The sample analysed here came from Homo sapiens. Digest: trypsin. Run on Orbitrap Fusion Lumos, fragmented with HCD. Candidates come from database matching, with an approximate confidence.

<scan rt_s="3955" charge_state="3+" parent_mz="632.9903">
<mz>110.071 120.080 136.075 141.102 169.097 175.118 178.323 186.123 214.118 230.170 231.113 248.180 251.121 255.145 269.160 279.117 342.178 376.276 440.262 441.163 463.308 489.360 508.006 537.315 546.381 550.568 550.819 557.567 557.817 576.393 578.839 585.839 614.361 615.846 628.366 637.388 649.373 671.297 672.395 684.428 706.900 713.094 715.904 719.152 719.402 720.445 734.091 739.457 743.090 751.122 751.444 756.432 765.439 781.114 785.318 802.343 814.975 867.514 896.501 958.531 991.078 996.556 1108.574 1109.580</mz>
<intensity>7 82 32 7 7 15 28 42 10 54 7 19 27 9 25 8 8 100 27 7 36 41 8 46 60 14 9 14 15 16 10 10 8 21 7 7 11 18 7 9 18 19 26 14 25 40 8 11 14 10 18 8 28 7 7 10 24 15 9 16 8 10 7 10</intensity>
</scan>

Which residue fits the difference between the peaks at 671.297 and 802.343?
Taking the difference yields 131.046, in agreement with methionine (M), residue mass 131.040.

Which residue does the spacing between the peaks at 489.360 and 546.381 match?
Observed difference: 57.021. Matching residue: glycine (G). Residue mass: 57.021.

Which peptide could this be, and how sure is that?
NVQAEEMVEFSSGLK(tmt)
ID confidence: 99%
Alternative assignments: none close

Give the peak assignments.
Imm-F = 120.080, a2 = 186.123, b2 = 214.118, whole tag = 230.170, b3 = 342.178, y1 = 376.276, y2 = 489.360, y3 = 546.381, b6 = 671.297, y5 = 720.445, b7-NH3 = 785.318, b7 = 802.343, y6 = 867.514, y7 = 996.556

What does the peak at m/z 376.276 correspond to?
Identity of m/z 376.276: y1 - the last residue (K), charge 1+.

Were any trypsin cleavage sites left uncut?
The peptide contains none.